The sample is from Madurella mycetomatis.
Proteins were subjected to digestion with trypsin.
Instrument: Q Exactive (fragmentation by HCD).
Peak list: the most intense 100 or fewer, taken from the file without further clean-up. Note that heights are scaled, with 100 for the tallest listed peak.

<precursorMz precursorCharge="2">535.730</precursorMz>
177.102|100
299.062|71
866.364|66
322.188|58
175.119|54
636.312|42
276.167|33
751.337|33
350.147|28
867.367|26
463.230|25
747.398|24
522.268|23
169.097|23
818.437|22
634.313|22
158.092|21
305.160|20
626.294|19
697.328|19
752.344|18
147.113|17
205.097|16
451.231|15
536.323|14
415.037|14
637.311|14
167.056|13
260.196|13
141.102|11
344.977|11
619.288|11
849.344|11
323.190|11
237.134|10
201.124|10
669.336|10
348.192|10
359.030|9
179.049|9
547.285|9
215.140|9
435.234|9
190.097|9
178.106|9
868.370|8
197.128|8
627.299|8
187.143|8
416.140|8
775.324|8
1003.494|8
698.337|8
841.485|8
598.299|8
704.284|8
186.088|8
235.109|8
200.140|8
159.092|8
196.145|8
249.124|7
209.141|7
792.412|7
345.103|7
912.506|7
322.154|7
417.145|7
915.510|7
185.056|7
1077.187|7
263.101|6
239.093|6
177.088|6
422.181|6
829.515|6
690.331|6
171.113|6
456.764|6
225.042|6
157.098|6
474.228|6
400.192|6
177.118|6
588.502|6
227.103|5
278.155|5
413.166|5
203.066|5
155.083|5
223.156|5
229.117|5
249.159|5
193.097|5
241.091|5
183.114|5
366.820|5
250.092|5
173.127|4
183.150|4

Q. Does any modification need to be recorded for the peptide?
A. No, nothing to report.

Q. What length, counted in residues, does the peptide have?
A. Length: 9 residues.

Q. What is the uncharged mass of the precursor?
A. Taking the proton mass 1.00728 off the m/z and then multiplying by 2 gives 1069.445 Da.

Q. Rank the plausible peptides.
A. GFDDNAEFR [very strong]

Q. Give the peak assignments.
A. 158.092 -> y1-NH3+, 175.119 -> y1+, 177.102 -> a2+, 178.106 -> a2+ isotope, 205.097 -> b2+, 305.160 -> y2-NH3+, 322.188 -> y2+, 323.190 -> y2+ isotope, 345.103 -> internal DDN, 416.140 -> internal DDNA, 451.231 -> y3+, 522.268 -> y4+, 619.288 -> y5-NH3+, 636.312 -> y5+, 637.311 -> y5+ isotope, 751.337 -> y6+, 752.344 -> y6+ isotope, 849.344 -> y7-NH3+, 866.364 -> y7+, 867.367 -> y7+ isotope, 868.370 -> y7+ 2nd isotope

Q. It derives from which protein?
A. Succinate--CoA ligase [ADP-forming] subunit beta, mitochondrial (MMYC01_200763, A0A175WI77), residues 258 to 266.